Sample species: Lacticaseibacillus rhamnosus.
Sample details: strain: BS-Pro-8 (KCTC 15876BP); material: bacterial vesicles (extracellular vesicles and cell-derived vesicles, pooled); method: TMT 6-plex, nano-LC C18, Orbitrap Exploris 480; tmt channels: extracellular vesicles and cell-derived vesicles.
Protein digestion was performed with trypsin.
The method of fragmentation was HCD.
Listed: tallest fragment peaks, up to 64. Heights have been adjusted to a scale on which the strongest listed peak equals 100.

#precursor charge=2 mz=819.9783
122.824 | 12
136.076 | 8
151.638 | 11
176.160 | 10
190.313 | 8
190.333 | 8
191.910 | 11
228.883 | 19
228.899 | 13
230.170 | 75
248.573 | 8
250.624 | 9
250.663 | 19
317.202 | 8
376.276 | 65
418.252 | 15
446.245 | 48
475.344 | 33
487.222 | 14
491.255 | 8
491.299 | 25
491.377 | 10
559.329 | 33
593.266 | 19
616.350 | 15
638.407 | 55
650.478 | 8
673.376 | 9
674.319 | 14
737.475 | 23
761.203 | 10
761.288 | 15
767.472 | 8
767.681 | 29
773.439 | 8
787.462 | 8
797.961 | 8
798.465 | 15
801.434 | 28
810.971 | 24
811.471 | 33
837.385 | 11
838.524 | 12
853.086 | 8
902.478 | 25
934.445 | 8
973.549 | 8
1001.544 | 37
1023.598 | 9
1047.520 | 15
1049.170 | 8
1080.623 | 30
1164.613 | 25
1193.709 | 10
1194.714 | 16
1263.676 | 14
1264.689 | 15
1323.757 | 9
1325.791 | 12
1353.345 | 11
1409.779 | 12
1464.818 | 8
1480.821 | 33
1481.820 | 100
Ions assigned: 376.276 = y1 | 475.344 = y2 | 638.407 = y3 | 737.475 = y4 | 838.524 = y5 | 1023.598 = y7 | 1080.623 = y8 | 1193.709 = y9 | 317.202 = b1 | 446.245 = b2 | 559.329 = b3 | 616.350 = b4 | 673.376 = b5 | 801.434 = b6 | 902.478 = b7 | 1001.544 = b8 | 1164.613 = b9 | 1263.676 = b10 | 418.252 = a2 | 773.439 = a6 | 973.549 = a8 | 810.971 = p-H2O 2+ | 811.471 = p-NH3 2+ | 136.076 = imm(Y) | 230.170 = whole tag | 1264.689 = b10 isotope
Best hit: [+229.1629]-SELGGQTVYVK[+229.1629], probability 99%
PTMs: a TMT 6/10/11-plex tag on the N-terminus and a TMT 6/10/11-plex tag on K11
Monoisotopic mass: 1637.9394 Da
Intensity explained: 54%
Bond coverage: 10 of 10
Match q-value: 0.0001
Measured neutral mass: 1637.942 Da
Order not fixed by the main ion series: none